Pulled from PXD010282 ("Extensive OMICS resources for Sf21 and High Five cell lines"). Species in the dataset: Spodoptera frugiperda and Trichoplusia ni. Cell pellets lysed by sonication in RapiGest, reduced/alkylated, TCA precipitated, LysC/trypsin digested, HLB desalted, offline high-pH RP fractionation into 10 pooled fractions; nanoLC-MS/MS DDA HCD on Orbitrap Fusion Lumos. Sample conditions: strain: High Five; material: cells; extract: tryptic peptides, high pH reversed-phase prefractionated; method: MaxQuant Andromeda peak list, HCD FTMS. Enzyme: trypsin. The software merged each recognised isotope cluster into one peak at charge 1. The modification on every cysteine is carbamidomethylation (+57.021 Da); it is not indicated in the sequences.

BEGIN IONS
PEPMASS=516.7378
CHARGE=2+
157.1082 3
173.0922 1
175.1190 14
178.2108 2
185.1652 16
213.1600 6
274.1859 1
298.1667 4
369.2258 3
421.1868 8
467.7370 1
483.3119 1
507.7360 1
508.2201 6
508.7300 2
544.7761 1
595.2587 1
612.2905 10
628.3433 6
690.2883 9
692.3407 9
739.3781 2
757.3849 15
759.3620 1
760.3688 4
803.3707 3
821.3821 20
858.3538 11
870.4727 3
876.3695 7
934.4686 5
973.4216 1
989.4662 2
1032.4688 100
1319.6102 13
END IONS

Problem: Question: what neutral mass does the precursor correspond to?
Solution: Mass (neutral) 1031.461 Da, computed as (m/z − 1.00728) × 2.

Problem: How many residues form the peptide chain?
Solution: It has 8 residues.

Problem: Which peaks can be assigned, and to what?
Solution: 157.1082 -> y1-H2O; 175.1190 -> y1; 421.1868 -> y3; 507.7360 -> prec-H2O++; 508.2201 -> prec-NH3++; 595.2587 -> b5-NH3; 612.2905 -> b5; 690.2883 -> y6; 858.3538 -> b7; 876.3695 -> y7; 1032.4688 -> prec

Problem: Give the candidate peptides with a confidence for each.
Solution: RWPGDMDR (0.99)

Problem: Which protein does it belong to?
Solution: Alpha-1,4 glucan phosphorylase (LOC118265182, A0A9R0EH32, Spodoptera frugiperda), residues 417 to 424; it is shared, with other genes numbering 2.

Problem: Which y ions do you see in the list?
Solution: y1, y3, y6 and y7.